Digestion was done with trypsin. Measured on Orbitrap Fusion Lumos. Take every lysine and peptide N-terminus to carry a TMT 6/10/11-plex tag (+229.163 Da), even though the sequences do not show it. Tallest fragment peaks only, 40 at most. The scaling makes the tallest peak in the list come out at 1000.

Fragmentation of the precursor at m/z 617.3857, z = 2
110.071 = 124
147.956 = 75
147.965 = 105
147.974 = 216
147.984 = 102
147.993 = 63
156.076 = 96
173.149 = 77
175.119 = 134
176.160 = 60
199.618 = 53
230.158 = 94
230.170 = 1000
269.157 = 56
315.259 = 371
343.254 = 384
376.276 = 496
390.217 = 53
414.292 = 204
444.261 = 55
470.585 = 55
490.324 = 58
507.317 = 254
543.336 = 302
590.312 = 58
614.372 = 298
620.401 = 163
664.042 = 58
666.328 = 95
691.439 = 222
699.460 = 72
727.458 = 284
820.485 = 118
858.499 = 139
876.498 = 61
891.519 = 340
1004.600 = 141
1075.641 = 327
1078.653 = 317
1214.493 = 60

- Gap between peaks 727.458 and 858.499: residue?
  That is a gap of 131.041, so it matches methionine (M) (residue mass 131.040).

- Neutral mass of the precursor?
  From (m/z − 1.00728) × 2 we get 1232.757 Da.

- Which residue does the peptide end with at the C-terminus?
  It is lysine (K).

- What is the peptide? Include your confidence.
  IAEAIMK [high]

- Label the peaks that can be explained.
  - tag ion, 230.170
- a1+, 315.259
- b1+, 343.254
- y1+, 376.276
- b2+, 414.292
- y2+, 507.317
- b3+, 543.336
- b4+, 614.372
- y3+, 620.401
- y4+, 691.439
- a5+, 699.460
- b5+, 727.458
- y5+, 820.485
- b6+, 858.499
- y6+, 891.519

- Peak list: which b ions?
  b1, b2, b3, b4, b5 and b6.

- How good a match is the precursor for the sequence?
  The theoretical m/z is 617.3857, which gives an error of 0.0 ppm.

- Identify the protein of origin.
  Fumarate hydratase, mitochondrial (A0A8C0Q033), residues 114 to 120; number of other genes with the same peptide: 1.